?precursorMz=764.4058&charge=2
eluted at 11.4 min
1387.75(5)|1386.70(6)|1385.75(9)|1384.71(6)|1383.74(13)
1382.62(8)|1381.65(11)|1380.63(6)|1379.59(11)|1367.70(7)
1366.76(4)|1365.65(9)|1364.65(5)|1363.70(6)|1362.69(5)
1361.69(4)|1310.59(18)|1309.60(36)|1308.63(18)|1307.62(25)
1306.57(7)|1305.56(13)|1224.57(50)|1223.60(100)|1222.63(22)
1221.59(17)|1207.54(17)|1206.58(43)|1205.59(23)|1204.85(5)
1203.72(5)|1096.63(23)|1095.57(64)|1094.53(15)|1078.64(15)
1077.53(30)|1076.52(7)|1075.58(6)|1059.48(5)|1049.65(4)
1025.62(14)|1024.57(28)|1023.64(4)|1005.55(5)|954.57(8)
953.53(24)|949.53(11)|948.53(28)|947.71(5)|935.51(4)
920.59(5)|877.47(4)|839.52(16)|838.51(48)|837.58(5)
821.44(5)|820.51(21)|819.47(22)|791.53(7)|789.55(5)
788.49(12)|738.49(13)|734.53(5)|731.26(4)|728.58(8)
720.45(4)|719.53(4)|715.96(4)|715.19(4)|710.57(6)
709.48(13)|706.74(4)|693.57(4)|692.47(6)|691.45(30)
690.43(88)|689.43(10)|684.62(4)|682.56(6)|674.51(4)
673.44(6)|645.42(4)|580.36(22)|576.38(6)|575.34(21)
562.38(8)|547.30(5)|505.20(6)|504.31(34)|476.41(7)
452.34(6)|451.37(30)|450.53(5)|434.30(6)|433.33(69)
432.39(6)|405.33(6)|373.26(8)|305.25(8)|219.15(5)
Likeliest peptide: (itraq8)-QAADEEEK(itraq8)
P(correct): 99%
PTMs: an iTRAQ 8-plex tag on the N-terminus and an iTRAQ 8-plex tag on K8
Precursor error: -4.4 ppm
Backbone bonds with an ion: 7 of 7
Stretches of unproven order: none
What each peak is: {"690.43": "b4", "433.33": "b1", "1095.57": "y7", "838.51": "y4", "504.31": "b2", "691.45": "b4+i", "451.37": "y1", "1077.53": "b7", "1024.57": "y6", "948.53": "b6", "953.53": "y5", "1096.63": "y7+i", "580.36": "y2", "819.47": "b5", "575.34": "b3", "839.52": "y4+i", "1078.64": "b7+i", "1025.62": "y6+i", "709.48": "y3", "949.53": "b6+i", "954.57": "y5+i", "562.38": "y2-H2O", "476.41": "a2", "576.38": "b3+i", "673.44": "b4-NH3", "405.33": "a1", "710.57": "y3+i", "452.34": "y1+i", "505.20": "b2+i", "1059.48": "b7-H2O", "935.51": "y5-H2O"}

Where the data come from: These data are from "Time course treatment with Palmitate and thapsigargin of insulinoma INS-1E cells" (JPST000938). This one is from Rattus rattus. Conditions of this sample: material: INS-1E insulinoma cells; strain: INS-1E. For digestion, trypsin was used. Instrument and fragmentation method: LTQ Orbitrap Velos, CID. Fragment tolerance: 0.5 m/z.